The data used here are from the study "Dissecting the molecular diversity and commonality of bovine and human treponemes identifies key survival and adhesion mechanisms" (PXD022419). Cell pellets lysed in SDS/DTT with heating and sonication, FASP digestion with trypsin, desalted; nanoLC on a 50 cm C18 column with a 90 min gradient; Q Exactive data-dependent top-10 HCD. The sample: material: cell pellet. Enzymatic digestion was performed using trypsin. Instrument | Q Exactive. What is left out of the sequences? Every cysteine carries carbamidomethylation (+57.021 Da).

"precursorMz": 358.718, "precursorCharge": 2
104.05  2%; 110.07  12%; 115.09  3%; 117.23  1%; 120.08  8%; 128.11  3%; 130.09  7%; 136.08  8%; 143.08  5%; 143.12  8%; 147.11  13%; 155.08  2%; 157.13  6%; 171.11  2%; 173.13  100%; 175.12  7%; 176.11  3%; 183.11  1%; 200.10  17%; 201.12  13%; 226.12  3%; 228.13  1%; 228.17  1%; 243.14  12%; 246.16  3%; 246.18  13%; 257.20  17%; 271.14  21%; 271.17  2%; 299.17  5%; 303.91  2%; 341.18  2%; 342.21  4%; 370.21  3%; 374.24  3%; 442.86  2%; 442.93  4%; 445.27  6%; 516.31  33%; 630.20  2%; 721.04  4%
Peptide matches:
#1 SLAAGAVK | confident
Modifications: none | Bonds covered: 5 of 7 | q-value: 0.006
Fragment ions:
115.09	int AA-28
130.09	y1-17
143.08	int AA
143.12	int AV-28
147.11	y1
171.11	int AV
173.13	a2
183.11	b2-18
200.10	int AAG
201.12	b2
228.13	int GAV
228.17	y2-18
246.18	y2
271.14	int AAGA
299.17	int AGAV
374.24	y4
445.27	y5
516.31	y6